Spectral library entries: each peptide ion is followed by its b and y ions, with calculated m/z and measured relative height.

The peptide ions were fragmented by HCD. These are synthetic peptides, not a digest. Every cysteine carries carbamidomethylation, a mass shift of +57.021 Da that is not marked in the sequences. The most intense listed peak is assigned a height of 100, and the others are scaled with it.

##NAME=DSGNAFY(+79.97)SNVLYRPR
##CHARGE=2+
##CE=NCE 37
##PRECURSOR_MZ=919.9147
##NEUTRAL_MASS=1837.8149
M/Z       INTENSITY label
-----------------------------
175.119   27        y1
203.066   26        b2
260.088   6         b3
272.172   100       y2
374.131   34        b4
428.273   27        y3
445.168   55        b5
459.269   11        y7++
502.785   45        y8++
591.336   38        y4
592.236   7         b6
624.300   13        y9++
697.834   24        y10++
704.420   70        y5
733.353   27        y11++
790.375   7         y12++
803.489   17        y6
818.885   22        y13++
835.266   7         b7
862.401   45        y14++
917.532   14        y7
922.298   2         b8
1004.564  31        y8
1036.341  2         b9
1135.409  4         b10
1247.593  27        y9
1394.662  18        y10
1465.699  6         y11
1567.658  2         b13
$$$$

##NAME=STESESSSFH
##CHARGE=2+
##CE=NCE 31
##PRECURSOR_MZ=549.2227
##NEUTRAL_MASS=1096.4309
M/Z       INTENSITY label
-----------------------------
156.077   100       y1
189.087   19        b2
303.145   7         y2
318.130   4         b3
390.177   5         y3
405.162   2         b4
477.209   10        y4
564.241   20        y5
693.284   9         y6
780.316   31        y7
909.358   21        y8
$$$$

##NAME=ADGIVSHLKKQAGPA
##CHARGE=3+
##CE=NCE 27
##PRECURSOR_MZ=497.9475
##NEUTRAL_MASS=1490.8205
M/Z       INTENSITY label
-----------------------------
187.071   20        b2
187.108   19        y2
244.093   7         b3
244.129   2         y3
315.166   2         y4
357.177   2         b4
475.283   4         y9++
518.799   15        y10++
568.333   80        y11++
571.320   2         y6
624.875   10        y12++
653.385   100       y13++
699.415   3         y7
701.894   7         b14++
710.899   40        y14++
812.499   2         y8
949.558   2         y9
$$$$

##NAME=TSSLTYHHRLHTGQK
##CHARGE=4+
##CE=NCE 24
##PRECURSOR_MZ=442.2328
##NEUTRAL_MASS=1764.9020
M/Z       INTENSITY label
-----------------------------
147.113   3         y1
189.087   16        b2
371.872   2         y9+++
420.246   2         y7++
426.227   2         y10+++
459.909   12        y11+++
488.775   11        y8++
497.604   18        y12+++
526.615   100       y13+++
555.625   66        y14+++
557.305   10        y9++
570.299   1         y5
638.837   10        y10++
689.360   30        y11++
745.902   6         y12++
$$$$

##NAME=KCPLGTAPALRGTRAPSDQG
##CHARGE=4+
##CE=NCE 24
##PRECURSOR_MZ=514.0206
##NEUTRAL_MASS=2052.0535
M/Z       INTENSITY label
-----------------------------
204.098   1         y2
289.133   3         b2
329.173   5         b6++
364.692   5         b7++
386.186   3         b3
408.229   2         b12+++
442.569   22        y13+++
499.270   6         b4
556.291   8         b5
578.986   3         b17+++
579.305   3         y11++
611.840   3         b12++
614.823   3         y12++
617.328   39        b18+++
642.327   2         y19+++
657.339   18        b6
660.014   25        b19+++
663.350   100       y13++
698.868   11        y14++
728.376   11        b7
749.392   3         y15++
777.903   3         y16++
$$$$

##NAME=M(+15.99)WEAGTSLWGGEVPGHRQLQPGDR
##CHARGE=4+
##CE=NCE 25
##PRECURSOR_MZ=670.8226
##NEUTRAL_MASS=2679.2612
M/Z       INTENSITY label
-----------------------------
175.119   6         y1
334.122   8         b2
420.890   8         y11+++
463.165   6         b3
534.202   3         b4
534.941   6         y15+++
596.968   28        y16+++
630.831   53        y11++
634.662   3         y17+++
680.366   11        y12++
692.271   3         b6
716.363   6         y20+++
740.042   6         y21+++
744.887   8         y13++
773.398   28        y14++
779.303   6         b7
783.056   6         y22+++
801.908   100       y15++
813.421   3         y7
856.380   3         b16++
892.387   11        b8
894.948   33        y16++
$$$$

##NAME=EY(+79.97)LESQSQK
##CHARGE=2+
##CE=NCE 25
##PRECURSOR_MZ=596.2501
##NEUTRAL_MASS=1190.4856
M/Z       INTENSITY label
-----------------------------
147.113   13        y1
275.171   7         y2
362.203   38        y3
373.080   18        b2
410.214   2         y7++
486.164   8         b3
490.262   18        y4
531.729   1         y8++
577.294   100       y5
615.206   4         b4
706.337   48        y6
819.421   41        y7
1062.450  3         y8
$$$$

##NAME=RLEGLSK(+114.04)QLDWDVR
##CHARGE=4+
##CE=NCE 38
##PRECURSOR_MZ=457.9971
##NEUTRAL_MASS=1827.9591
M/Z       INTENSITY label
-----------------------------
175.119   25        y1
270.192   9         b2
274.187   100       y2
288.150   1         y4++
328.690   1         b6++
389.214   28        y3
399.235   22        b3
449.759   1         b7++
456.257   75        b4
513.788   2         b8++
569.341   24        b5
575.294   33        y4
656.373   18        b6
690.321   20        y5
803.405   11        y6
898.510   2         b7
931.463   10        y7
$$$$